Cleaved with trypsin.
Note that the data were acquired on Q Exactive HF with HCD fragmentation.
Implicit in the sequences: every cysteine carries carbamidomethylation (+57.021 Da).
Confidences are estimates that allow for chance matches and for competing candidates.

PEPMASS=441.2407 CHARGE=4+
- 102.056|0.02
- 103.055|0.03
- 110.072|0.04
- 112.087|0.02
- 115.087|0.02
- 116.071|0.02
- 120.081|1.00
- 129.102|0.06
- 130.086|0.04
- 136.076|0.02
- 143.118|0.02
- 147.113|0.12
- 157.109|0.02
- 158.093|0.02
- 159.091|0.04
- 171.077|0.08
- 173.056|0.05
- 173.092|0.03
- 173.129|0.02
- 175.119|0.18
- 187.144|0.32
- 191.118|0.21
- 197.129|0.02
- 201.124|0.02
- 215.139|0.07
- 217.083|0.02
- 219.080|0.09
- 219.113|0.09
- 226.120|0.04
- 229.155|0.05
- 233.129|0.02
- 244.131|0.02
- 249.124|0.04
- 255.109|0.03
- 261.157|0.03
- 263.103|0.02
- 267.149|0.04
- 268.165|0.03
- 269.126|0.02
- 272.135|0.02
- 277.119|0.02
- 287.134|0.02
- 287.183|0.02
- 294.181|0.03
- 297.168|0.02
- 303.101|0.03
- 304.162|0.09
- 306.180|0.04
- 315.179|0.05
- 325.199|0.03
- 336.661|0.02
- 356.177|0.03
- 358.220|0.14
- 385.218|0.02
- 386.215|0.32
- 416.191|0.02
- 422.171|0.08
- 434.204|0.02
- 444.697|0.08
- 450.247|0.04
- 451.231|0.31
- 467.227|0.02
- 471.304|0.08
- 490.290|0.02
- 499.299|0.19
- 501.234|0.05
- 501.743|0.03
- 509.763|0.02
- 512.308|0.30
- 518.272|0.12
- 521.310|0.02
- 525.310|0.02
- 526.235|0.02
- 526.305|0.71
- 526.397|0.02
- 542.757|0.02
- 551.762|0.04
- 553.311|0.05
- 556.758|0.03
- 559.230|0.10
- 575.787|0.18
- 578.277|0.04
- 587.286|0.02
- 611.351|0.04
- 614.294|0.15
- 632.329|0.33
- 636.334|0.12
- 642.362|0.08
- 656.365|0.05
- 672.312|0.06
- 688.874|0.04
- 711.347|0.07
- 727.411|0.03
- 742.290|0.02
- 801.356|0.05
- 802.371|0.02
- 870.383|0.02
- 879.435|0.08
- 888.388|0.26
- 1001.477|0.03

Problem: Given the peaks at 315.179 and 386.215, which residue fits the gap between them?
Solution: A gap of 71.036 fits alanine (A), residue mass 71.037.

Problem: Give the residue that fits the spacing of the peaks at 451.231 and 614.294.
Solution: That is a gap of 163.063, so it matches tyrosine (Y) (residue mass 163.063).

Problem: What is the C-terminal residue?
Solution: Arginine (R)

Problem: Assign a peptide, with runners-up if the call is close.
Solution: RASALIDRPAPYFER (prob. 99%)

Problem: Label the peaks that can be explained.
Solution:
102.06: imm E
112.09: imm R-NH3
120.08: imm F
136.08: imm Y
157.11: y1-H2O+
158.09: b3++
175.12: y1+
226.12: y3++
249.12: int(FE-CO)
272.14: int(DR)
277.12: int(FE)
287.13: y2-NH3+
287.18: a3+
297.17: b3-H2O+
304.16: y2+
315.18: b3+
325.20: int(RPA)
356.18: y5++
358.22: a4+
385.22: int(IDR)
386.22: b4+
434.20: y3-NH3+
451.23: y3+
471.30: a5+
499.30: b5+
509.76: y8-NH3++
518.27: y8++
526.31: b10++
575.79: y9++
614.29: y4+
632.33: y10++
656.37: b12++
688.87: y11++
711.35: y5+
727.41: b7+
879.44: y7+

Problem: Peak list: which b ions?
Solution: b3, b4, b5, b7, b10 and b12.

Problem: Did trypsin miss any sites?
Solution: 1 found, after R1.

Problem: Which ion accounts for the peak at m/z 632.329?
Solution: At m/z 632.329: y10++, corresponding to the last 10 residues (IDRPAPYFER), charge 2+.